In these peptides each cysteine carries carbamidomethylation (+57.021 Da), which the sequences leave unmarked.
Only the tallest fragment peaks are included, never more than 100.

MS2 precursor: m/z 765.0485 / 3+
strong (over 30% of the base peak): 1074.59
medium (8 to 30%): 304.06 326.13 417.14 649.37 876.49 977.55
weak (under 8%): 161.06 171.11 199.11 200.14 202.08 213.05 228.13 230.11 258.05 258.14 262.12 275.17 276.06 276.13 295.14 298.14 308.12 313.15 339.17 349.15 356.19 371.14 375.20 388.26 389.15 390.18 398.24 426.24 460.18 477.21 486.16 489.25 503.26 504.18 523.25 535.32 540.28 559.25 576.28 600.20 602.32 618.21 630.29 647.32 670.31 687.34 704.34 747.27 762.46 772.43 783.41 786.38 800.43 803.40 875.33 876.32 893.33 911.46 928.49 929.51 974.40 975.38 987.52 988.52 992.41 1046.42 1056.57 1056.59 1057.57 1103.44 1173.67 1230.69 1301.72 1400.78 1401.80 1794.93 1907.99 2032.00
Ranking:
- (fo)-DCLSNFQVAGVPTNINFLQK: medium, 65%
- DCLS(fo)NFQVAGVPTNINFLQK: very low, 25%
Precursor neutral mass: 2292.124 Da
Annotation for the first candidate:
y9	1074.59
b2	304.06
b3	417.14
y7	876.49
y8	977.55
y5	649.37
b8	992.41
y11	1230.69
y12	1301.72
internal PTNINF	687.34
b4	504.18
y9-NH3	1057.57
b4-H2O	486.16
b8-H2O	974.40
b7-H2O	875.33
internal PTN	313.15
y6	762.46
b6-H2O	747.27
y4	535.32
internal VA	171.11
internal SNFQ	477.21
b7-NH3	876.32
internal FQ	276.13
b8-NH3	975.38
internal QV	228.13
internal PTNI	426.24
internal PT	199.11
y9-H2O	1056.59
y2	275.17
a3	389.15
internal NFQV	489.25
internal NFQ	390.18
y3	388.26
internal SNF	349.15
internal FQV	375.20
internal PTN-H2O	295.14
internal PTNIN	540.28
b5	618.21
internal NFLQ	503.26
internal SN	202.08
y2-NH3	258.14
internal NF	262.12
b10-NH3	1103.44
y10	1173.67
internal QV-CO	200.14
y13 isotope	1401.80
a2	276.06
b9-NH3	1046.42
internal QVAG	356.19
y13	1400.78

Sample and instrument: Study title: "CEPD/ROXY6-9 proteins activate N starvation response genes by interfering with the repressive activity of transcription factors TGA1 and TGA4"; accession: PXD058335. Sampled organism(s): Arabidopsis thaliana. Recorded for this sample: strain: Col-0; material: root; treatment: biotin 150 µM, 1 h; extract: streptavidin pull-down of biotinylated proteins. Digest: trypsin. Instrument used: Q Exactive HF. Note that fragments of known charge are reported as if singly charged.